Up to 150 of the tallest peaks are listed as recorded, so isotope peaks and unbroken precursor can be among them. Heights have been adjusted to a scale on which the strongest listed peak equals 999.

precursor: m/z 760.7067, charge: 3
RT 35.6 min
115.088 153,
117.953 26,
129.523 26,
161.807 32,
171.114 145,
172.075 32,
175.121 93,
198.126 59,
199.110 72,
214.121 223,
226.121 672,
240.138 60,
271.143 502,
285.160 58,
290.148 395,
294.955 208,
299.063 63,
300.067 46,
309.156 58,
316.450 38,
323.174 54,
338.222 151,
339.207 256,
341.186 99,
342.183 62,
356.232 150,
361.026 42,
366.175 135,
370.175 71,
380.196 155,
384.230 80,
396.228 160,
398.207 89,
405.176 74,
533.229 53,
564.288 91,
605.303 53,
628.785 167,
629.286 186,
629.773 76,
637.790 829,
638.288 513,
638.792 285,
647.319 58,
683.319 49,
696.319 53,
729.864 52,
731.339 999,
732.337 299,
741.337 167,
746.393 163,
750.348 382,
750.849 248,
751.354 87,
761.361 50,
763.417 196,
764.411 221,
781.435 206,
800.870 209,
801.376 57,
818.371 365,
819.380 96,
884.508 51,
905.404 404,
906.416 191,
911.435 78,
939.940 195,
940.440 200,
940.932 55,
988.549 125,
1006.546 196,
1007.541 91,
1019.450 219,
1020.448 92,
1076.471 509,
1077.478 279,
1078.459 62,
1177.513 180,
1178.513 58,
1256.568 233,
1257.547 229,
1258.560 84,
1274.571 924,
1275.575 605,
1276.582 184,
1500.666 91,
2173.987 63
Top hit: VNGIGPAATPQPTGNSSPTQDDR [confident, 99%]
Molecular formula: C93H150N30O37
Error: +9.0 ppm
Bonds covered: 15 of 22
Protein match: PDCD10 and GCKIII kinases-associated protein 1 (PGCKA1, Q8IY42)
Precursor neutral mass: 2279.098 Da
Stretches of unproven order: V1-N2, G5-A8, P10-Q11, P18-Q20
Ions assigned: {"175.121": "y1", "290.148": "y2", "405.176": "y3", "731.339": "y6", "366.175": "y6²⁺", "818.371": "y7", "905.404": "y8", "1019.450": "y9", "1076.471": "y10", "1177.513": "y11", "1274.571": "y12", "637.790": "y12²⁺", "750.348": "y14²⁺", "800.870": "y15²⁺", "214.121": "b2", "271.143": "b3", "384.230": "b4", "781.435": "b9", "1006.546": "b11", "1256.568": "y12-H2O", "1257.547": "y12-NH3", "628.785": "y12-H2O²⁺", "741.337": "y14-H2O²⁺", "911.435": "y18-H2O²⁺", "939.940": "y19-H2O²⁺", "763.417": "b9-H2O", "356.232": "a4", "171.114": "GI internal", "172.075": "NG internal", "198.126": "PQ-CO internal", "199.110": "TP internal", "226.121": "PQ internal", "240.138": "PAA internal", "285.160": "NGI internal", "323.174": "PQP internal", "339.207": "IGPA internal", "341.186": "PAAT internal", "342.183": "NGIG internal", "370.175": "PTGN internal", "398.207": "ATPQ internal", "629.286": "y12-H2O²⁺+i", "638.288": "y12²⁺+i", "638.792": "y12²⁺+2i", "732.337": "y6+i", "750.849": "y14²⁺+i", "751.354": "y14²⁺+2i", "801.376": "y15²⁺+i", "819.380": "y7+i", "906.416": "y8+i", "940.440": "y19-H2O²⁺+i", "1007.541": "b11+i", "1020.448": "y9+i", "1077.478": "y10+i", "1178.513": "y11+i", "1258.560": "y12-NH3+i", "1275.575": "y12+i", "1276.582": "y12+2i"}

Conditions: Taxonomy: Homo sapiens. The technique used to fragment the peptides was HCD.